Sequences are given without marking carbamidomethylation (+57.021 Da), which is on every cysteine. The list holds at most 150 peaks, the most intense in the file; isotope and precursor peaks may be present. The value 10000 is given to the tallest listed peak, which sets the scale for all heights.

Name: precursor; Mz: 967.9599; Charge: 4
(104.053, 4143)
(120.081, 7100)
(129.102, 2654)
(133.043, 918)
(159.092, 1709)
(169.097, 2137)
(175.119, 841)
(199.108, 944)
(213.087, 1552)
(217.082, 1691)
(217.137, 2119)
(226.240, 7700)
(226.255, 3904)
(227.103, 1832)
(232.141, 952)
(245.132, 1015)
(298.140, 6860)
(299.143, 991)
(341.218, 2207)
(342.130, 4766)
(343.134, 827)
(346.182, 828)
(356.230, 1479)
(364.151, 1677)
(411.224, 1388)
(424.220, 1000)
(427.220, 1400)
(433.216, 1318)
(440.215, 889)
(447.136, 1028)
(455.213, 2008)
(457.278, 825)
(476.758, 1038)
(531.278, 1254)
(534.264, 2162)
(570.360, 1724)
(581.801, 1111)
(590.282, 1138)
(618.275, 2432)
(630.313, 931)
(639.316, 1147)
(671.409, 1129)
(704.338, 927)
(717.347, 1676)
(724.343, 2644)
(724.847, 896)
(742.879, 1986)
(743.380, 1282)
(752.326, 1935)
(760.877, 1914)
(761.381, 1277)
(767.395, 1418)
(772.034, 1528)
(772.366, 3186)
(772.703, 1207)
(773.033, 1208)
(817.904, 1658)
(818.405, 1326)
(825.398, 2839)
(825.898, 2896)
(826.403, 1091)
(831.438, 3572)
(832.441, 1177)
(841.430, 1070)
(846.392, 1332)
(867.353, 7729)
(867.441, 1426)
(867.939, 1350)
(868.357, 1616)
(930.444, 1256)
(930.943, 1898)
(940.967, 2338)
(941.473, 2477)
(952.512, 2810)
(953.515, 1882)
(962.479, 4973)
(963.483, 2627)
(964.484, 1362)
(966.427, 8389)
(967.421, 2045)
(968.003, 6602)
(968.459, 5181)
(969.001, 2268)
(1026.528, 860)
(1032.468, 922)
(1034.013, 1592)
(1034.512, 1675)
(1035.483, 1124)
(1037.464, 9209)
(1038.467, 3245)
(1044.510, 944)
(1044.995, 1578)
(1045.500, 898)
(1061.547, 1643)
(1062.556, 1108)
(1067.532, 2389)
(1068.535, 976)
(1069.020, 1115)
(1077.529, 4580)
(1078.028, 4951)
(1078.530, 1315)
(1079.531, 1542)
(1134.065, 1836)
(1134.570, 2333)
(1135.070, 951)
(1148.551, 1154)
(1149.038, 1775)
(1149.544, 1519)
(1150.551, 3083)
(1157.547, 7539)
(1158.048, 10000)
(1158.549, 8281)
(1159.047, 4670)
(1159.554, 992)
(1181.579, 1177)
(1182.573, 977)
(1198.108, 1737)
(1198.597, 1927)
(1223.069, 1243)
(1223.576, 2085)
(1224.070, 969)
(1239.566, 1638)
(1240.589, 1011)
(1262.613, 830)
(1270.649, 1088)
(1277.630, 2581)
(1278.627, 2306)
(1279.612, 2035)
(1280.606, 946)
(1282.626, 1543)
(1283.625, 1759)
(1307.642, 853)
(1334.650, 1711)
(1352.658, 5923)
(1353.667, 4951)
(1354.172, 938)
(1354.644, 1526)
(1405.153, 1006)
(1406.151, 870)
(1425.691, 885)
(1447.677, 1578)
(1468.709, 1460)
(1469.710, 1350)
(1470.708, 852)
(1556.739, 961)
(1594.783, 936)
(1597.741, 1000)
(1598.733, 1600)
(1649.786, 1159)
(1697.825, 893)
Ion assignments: 424.220 is y3+ | 767.395 is y6+ | 952.512 is y8+ | 476.758 is y8++ | 1067.532 is y9+ | 1181.579 is y10+ | 1282.626 is y11+ | 1468.709 is y12+ | 1597.741 is y13+ | 930.444 is y15++ | 1044.510 is y17++ | 1157.547 is y19++ | 772.034 is y19+++ | 1223.069 is y20++ | 356.230 is b3+ | 457.278 is b4+ | 570.360 is b5+ | 671.409 is b6+ | 831.438 is b7+ | 962.479 is b8+ | 1061.547 is b9+ | 531.278 is b9++ | 581.801 is b10++ | 1277.630 is b11+ | 639.316 is b11++ | 129.102 is y1-H2O+ | 1148.551 is y19-H2O++ | 1149.038 is y19-NH3++ | 120.081 is b2-H2O++ | 630.313 is b11-H2O++ | 704.338 is b12-NH3++ | 342.130 is internal-PED | 364.151 is internal-TDF | 455.213 is internal-PEDI | 618.275 is internal-PEDIY | 717.347 is internal-PEDIYV | 104.053 is imm M | 133.043 is imm C(cam) | 159.092 is imm W | 343.134 is internal-PED 13C | 772.366 is y19+++ 13C | 772.703 is y19+++ 13C2 | 773.033 is y19+++ 13C3 | 832.441 is b7+ 13C | 930.943 is y15++ 13C | 953.515 is y8+ 13C | 963.483 is b8+ 13C | 964.484 is b8+ 13C2 | 1062.556 is b9+ 13C | 1068.535 is y9+ 13C | 1149.544 is y19-NH3++ 13C | 1158.048 is y19++ 13C | 1158.549 is y19++ 13C2 | 1159.047 is y19++ 13C3 | 1182.573 is y10+ 13C | 1223.576 is y20++ 13C | 1224.070 is y20++ 13C2 | 1278.627 is b11+ 13C | 1283.625 is y11+ 13C | 1469.710 is y12+ 13C | 1470.708 is y12+ 13C2 | 1598.733 is y13+ 13C
Match: KQVTLTCMVTDFMPEDIYVEWTNN(deam)GKTELNYK
Estimated confidence: firm
Mass error: +1.5 ppm
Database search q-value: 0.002
Neutral mass: 3867.810 Da

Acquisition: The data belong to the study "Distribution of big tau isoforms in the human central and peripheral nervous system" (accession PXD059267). Taxon: Homo sapiens. The digest was prepared with trypsin. Instrument: Orbitrap Exploris 480 (fragmentation by HCD).